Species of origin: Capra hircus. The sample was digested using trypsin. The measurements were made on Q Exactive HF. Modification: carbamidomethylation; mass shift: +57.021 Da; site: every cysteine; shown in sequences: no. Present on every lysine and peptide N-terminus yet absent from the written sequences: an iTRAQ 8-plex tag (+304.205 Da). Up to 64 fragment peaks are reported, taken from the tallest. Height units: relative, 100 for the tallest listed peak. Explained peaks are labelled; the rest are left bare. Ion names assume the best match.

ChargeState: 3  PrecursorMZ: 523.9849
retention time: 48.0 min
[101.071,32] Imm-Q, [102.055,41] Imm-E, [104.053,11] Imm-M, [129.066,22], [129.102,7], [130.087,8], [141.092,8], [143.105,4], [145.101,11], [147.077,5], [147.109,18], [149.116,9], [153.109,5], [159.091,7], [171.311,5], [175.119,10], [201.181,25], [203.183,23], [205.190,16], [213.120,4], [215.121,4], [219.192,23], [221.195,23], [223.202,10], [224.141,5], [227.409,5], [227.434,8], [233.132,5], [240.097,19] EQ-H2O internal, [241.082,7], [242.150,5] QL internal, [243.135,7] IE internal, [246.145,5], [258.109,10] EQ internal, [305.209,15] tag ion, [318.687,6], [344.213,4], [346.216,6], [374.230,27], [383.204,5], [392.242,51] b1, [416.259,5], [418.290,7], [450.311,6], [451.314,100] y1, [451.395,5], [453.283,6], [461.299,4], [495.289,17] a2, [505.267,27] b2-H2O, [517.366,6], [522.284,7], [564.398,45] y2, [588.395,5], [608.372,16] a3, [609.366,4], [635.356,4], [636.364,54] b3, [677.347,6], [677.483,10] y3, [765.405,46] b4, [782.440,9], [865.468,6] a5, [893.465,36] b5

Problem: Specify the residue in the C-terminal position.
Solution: K, lysine.

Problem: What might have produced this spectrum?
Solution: SMIEQLIK (prob. 99%)

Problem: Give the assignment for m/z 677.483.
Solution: It is y3 at m/z 677.483: the last 3 residues (LIK), charge 1+.

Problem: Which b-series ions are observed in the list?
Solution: b1, b3, b4 and b5.